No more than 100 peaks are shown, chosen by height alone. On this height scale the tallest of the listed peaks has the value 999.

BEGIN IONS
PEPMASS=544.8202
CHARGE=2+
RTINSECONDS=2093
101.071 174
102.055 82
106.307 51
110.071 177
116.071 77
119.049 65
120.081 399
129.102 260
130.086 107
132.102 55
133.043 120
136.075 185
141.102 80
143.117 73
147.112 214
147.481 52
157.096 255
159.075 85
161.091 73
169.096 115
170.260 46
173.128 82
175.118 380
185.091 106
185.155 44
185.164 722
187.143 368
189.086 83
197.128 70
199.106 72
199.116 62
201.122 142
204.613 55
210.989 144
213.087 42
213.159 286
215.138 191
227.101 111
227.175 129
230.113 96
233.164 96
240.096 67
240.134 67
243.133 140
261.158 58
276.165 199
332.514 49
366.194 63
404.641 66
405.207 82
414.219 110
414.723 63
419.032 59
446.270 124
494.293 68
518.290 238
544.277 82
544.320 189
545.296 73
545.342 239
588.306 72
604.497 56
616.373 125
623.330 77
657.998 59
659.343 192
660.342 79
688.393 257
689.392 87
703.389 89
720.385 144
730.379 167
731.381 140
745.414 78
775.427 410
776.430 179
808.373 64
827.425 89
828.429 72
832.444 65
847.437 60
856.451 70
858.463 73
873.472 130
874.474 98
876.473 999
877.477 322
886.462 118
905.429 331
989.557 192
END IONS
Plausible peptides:
- VLTSGIIETR - 99%
Precursor mass error: +1.9 ppm
Share of listed intensity explained: 35%
Cleavages seen: 8 of 9
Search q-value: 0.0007
From protein: Guanine nucleotide-binding protein G(s) subunit alpha (LOC116292545, A0A6P8HSU1)
Neutral mass: 1087.626 Da
Order taken from the database: G5-I6
Matched peaks: 102.06 -> immonium E, 175.12 -> y1, 185.16 -> a2, 213.16 -> b2, 276.17 -> y2, 405.21 -> y3, 518.29 -> y4, 688.39 -> y6, 689.39 -> y6 iso1, 775.43 -> y7, 776.43 -> y7 iso1, 858.46 -> y8-H2O, 876.47 -> y8, 877.48 -> y8 iso1, 989.56 -> y9

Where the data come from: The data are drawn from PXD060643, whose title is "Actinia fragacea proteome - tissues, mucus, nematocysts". Biological source: Actinia fragacea. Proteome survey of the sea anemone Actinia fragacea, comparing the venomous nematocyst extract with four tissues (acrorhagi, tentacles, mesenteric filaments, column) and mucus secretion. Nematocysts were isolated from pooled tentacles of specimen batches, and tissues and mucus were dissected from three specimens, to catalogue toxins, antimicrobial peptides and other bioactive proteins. The sample: extract: SDT buffer protein extract, trypsin digest. Proteolytic enzyme: trypsin. Tandem mass spectra were obtained on Q Exactive HF.